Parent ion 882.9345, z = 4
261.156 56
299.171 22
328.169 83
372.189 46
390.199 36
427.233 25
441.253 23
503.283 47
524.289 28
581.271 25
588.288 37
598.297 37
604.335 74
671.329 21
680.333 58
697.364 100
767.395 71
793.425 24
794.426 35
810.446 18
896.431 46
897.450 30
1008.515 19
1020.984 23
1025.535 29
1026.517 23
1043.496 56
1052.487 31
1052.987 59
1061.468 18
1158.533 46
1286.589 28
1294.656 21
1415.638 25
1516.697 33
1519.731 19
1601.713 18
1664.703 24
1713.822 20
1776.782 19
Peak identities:
y2	261.156
y3	390.199
y4	503.283
y5	604.335
y6	767.395
y7	896.431
y8	1043.496
y9	1158.533
y10	1286.589
y11	1415.638
y12	1516.697
y14	1776.782
y17++	1052.487
b3	299.171
b4	427.233
b6	598.297
b7	697.364
b8	810.446
b10	1025.535
y3-H2O	372.189
b6-NH3	581.271
b7-NH3	680.333
b8-NH3	793.425
b10-NH3	1008.515
b12-H2O	1294.656
internal PMV	328.169
internal LPMV	441.253
internal PMVLM(+15.99)	588.288
y17++ isotope	1052.987
Proposed peptide: INAQGNVLSQWTLPMVLM(+15.99)TEQDFEYTLENK
Posterior probability: 55%
Competing matches: INAQGNVLSQWTLPM(+15.99)VLMTEQDFEYTLENK 40%
Too few site-determining ions to place the modification firmly.
Observed mass: 3527.709 Da

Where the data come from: Protein digestion was performed with trypsin. How were the ions fragmented? By HCD.